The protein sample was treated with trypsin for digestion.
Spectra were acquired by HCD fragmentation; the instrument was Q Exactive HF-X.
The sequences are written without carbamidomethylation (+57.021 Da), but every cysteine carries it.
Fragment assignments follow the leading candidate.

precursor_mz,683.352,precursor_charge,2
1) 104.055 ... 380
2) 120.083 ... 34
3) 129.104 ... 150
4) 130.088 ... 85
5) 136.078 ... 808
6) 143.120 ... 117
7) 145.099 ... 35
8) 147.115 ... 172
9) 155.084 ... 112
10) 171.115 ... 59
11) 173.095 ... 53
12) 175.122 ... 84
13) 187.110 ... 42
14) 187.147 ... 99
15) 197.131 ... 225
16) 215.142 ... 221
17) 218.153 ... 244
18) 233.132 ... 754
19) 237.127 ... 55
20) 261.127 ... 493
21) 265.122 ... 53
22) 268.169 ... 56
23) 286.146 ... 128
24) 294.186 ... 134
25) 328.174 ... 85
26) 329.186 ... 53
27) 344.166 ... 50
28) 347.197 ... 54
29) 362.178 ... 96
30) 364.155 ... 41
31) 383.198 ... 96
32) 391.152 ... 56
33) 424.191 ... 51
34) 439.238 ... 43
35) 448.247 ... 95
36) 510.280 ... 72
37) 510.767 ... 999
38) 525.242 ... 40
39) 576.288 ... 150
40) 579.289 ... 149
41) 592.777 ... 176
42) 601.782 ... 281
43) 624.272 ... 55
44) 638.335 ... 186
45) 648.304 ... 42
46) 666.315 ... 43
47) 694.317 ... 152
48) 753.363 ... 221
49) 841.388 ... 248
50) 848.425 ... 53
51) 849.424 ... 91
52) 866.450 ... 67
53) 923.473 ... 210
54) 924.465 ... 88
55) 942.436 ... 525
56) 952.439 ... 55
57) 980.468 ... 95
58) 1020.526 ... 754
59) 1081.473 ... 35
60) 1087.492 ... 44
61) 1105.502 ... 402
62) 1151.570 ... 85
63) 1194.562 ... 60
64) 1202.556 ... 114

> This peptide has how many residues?
It has 12 residues.

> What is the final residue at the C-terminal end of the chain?
R, arginine.

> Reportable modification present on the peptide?
Nope.

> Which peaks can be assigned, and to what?
175.122 -> y1; 439.238 -> y3; 510.280 -> y4; 638.335 -> y5; 753.363 -> y6; 866.450 -> y7; 923.473 -> y8; 1020.526 -> y9; 510.767 -> y9++; 1151.570 -> y10; 576.288 -> y10++; 215.142 -> b2; 849.424 -> y7-NH3; 197.131 -> b2-H2O; 328.174 -> b3-H2O; 187.147 -> a2; 143.120 -> internal GI-CO; 145.099 -> internal AT-CO; 155.084 -> internal PG; 171.115 -> internal GI; 173.095 -> internal AT; 237.127 -> internal TY-CO; 265.122 -> internal TY; 268.169 -> internal PGI; 286.146 -> internal GID; 383.198 -> internal PGID; 104.055 -> immonium M; 136.078 -> immonium Y

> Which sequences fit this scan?
LTMPGIDQATYR [90%]
Probably mixed in: YPYTFDMTEAK, 2+, precursor 683.32. Ions: 147.115 -> y1; 218.153 -> y2; 261.127 -> b2; 347.197 -> y3; 424.191 -> b3; 448.247 -> y4; 525.242 -> b4; 579.289 -> y5; 694.317 -> y6; 841.388 -> y7; 942.436 -> y8; 1105.502 -> y9; 1202.556 -> y10